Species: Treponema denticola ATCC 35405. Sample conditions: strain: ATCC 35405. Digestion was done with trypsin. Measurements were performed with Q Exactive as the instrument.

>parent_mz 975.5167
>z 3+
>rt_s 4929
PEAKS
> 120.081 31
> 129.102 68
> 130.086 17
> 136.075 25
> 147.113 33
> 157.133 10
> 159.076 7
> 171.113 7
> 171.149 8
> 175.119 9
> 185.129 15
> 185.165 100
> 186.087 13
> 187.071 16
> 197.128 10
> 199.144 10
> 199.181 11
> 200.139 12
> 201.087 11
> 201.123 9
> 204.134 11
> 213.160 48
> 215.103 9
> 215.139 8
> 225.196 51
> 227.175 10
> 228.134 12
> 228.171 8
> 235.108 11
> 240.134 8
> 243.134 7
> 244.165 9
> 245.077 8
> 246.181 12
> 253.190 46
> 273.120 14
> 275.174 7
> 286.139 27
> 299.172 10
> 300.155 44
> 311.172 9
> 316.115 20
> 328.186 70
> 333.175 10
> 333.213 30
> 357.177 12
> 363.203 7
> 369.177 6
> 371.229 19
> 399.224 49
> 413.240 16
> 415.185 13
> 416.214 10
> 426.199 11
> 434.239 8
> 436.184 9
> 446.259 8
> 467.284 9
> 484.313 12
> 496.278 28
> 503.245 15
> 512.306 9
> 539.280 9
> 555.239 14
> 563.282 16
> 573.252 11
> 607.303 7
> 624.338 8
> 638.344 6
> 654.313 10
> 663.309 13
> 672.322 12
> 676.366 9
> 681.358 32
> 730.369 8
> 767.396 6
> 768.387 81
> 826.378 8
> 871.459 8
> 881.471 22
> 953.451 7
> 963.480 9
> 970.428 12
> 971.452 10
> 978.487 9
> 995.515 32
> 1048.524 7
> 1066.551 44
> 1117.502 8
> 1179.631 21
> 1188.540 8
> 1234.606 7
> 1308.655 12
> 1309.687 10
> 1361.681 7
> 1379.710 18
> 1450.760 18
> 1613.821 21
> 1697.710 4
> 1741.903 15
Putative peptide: LVDALGSLDEAVKYAAELANISGQYSVK (0.99)
Modifications: none; Intensity explained: 69%; Protein: Signal peptide peptidase SppA (sppA, Q73QY7); Residues: 522-549; Order taken from the database: L1-V2, G6-V12, A16-E17
Explained peaks: [(185.165, "a(2)"), (768.387, "y(7)"), (328.186, "b(3)"), (129.102, "y(1)-H2O"), (399.224, "b(4)"), (213.160, "b(2)"), (1066.551, "y(10)"), (300.155, "int(DAL)"), (147.113, "y(1)"), (681.358, "y(6)"), (995.515, "y(9)"), (333.213, "y(3)"), (496.278, "y(4)"), (286.139, "int(VDA)"), (136.075, "Imm-Y"), (881.471, "y(8)"), (1179.631, "y(11)"), (1613.821, "y(15)"), (316.115, "int(DEA)"), (371.229, "a(4)"), (1450.760, "y(14)"), (1379.710, "y(13)"), (130.086, "y(1)-NH3"), (187.071, "int(DA)"), (185.129, "int(AL)"), (1741.903, "y(16)"), (273.120, "int(SGQ)"), (186.087, "int(AN)"), (415.185, "int(DEAV)"), (484.313, "a(5)"), (228.134, "int(NI)"), (357.177, "int(DALG)"), (246.181, "y(2)"), (200.139, "int(NI-CO)"), (201.087, "int(EA)"), (235.108, "int(YA)"), (299.172, "int(LAN)"), (157.133, "int(AL-CO)"), (201.123, "int(SL)"), (978.487, "y(9)-NH3"), (215.103, "int(VD)"), (512.306, "b(5)"), (436.184, "int(SGQY)"), (434.239, "int(KYAA)"), (245.077, "int(DE)"), (228.171, "y(2)-H2O"), (624.338, "y(5)"), (215.139, "int(EL-CO)"), (871.459, "y(16)++"), (159.076, "int(DA-CO)"), (243.134, "int(EL)"), (171.113, "int(LG)"), (363.203, "int(KYA)"), (607.303, "y(5)-NH3"), (638.344, "b(7)-H2O")]